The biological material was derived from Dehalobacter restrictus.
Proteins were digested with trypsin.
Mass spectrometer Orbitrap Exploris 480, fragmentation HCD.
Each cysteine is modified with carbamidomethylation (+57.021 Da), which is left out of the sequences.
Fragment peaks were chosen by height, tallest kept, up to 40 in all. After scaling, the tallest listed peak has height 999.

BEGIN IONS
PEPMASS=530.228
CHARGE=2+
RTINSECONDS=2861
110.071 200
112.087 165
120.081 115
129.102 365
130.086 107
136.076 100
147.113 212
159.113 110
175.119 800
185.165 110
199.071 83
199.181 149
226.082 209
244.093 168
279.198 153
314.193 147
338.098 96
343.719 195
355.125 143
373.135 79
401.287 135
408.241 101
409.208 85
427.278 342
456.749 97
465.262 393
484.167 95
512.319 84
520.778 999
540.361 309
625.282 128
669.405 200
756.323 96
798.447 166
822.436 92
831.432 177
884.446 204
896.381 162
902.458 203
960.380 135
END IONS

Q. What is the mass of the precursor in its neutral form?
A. Applying (m/z − 1.00728) × 2 yields 1058.441 Da.

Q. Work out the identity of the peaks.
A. 147.113: y_1+ +K, 409.208: y_3+ +FD, 625.282: y_5+ +TD, 756.323: y_6+ +M, 960.380: y_8+ +GM(+15.99), 130.086: y_1-NH3+, 896.381: y_8-CH4SO+, 129.102: a_2+, 120.081: imm(F)

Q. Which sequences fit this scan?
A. {"VGM(+15.99)MTDFDK": "95%"}

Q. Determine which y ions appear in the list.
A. y1, y3, y5, y6 and y8.